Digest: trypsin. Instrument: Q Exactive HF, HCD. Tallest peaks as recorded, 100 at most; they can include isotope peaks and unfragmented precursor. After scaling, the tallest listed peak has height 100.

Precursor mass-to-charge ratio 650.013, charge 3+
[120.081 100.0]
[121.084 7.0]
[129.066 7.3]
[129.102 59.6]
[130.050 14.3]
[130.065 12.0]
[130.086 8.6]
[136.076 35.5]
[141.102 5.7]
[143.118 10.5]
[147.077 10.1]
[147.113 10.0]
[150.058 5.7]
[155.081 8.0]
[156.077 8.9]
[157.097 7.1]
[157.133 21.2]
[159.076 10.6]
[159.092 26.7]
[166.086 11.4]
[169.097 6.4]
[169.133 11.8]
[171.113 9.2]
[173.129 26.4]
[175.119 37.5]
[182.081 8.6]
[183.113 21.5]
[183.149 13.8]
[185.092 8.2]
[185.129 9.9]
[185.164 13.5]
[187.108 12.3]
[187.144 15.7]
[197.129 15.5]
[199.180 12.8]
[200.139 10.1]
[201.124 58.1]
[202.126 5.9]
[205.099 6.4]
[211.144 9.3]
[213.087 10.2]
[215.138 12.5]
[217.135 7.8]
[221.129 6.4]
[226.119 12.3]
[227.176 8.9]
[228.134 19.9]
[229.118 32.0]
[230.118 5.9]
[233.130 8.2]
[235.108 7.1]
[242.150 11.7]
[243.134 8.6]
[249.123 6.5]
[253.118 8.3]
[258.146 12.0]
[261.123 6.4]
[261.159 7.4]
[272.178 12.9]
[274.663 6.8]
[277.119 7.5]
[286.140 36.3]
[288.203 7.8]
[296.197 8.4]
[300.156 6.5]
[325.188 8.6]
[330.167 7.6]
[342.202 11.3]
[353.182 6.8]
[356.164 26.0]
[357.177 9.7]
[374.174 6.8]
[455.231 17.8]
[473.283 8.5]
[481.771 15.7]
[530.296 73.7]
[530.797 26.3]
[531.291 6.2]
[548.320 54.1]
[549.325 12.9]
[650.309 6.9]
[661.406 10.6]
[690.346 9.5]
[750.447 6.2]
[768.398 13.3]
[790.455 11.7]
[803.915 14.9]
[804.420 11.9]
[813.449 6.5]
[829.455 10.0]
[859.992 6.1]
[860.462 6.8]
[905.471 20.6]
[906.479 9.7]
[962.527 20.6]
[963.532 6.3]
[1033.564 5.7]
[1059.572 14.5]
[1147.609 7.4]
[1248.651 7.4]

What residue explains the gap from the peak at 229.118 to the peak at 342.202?
Observed 113.084, residue mass 113.084, matched to leucine or isoleucine (L/I).

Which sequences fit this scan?
LDIAGVMTNKDEIPYLR, firm

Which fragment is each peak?
136.076 immonium Y | 175.119 y1 | 201.124 a2 | 202.126 a2 13C | 228.134 int. AGV | 229.118 b2 | 242.150 int. IAG | 274.663 y4++ | 288.203 y2 | 300.156 int. DIA | 342.202 b3 | 357.177 int. DIAG | 531.291 y4-NH3 | 548.320 y4 | 549.325 y4 13C | 661.406 y5 | 690.346 y11++ | 768.398 y13++ | 803.915 y14++ | 804.420 y14++ 13C | 860.462 y15++ | 905.471 y7 | 906.479 y7 13C | 1033.564 y8 | 1147.609 y9 | 1248.651 y10